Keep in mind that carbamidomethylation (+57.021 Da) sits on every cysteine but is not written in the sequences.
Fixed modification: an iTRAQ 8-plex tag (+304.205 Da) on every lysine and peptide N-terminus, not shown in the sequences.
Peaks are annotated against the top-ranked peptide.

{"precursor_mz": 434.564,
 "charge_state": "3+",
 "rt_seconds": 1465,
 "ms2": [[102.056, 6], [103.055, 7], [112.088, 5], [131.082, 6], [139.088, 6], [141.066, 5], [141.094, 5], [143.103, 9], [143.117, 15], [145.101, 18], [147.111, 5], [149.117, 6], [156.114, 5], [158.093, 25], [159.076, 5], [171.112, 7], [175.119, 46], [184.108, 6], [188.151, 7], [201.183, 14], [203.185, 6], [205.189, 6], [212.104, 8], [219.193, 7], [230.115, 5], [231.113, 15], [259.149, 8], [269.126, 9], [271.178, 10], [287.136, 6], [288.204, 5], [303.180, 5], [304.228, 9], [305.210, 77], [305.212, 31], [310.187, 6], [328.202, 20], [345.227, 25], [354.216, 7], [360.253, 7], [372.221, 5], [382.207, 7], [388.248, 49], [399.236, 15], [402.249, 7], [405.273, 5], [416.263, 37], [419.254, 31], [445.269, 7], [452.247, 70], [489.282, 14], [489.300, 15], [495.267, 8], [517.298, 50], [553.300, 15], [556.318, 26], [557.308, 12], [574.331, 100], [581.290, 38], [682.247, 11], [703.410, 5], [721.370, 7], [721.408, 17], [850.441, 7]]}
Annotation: 175.119 y1 | 288.204 y2 | 345.227 y3 | 416.263 y4 | 574.331 y6 | 721.408 y7 | 850.441 y8 | 452.247 b1 | 581.290 b2 | 158.093 y1-NH3 | 271.178 y2-NH3 | 328.202 y3-NH3 | 399.236 y4-NH3 | 556.318 y6-H2O | 557.308 y6-NH3 | 553.300 a2 | 131.082 int GT-CO | 141.066 int GT-H2O | 143.117 int GL-CO | 159.076 int GT | 171.112 int GL | 212.104 int GTA-H2O | 230.115 int GTA | 287.136 int GTAG | 102.056 E immonium | 112.088 R-NH3 immonium | 305.212 tag ion
Hits:
* M[Oxidation]EFGTAGLR (0.99)
Molecular formula: C49[13C]7H92N15[15N]O17S | Calculated monoisotopic mass: 1300.6752 Da | Backbone bonds with an ion: 7 of 8 | Taxon: Felis catus | Observed mass: 1300.670 Da | Order not fixed by the main ion series: G4-T5

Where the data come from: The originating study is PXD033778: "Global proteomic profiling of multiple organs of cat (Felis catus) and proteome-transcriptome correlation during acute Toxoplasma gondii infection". This sample is of Felis catus origin. Conditions of this sample: time: 7 days post-infection. Enzymatic digestion was performed using trypsin. Instrument: TripleTOF 5600.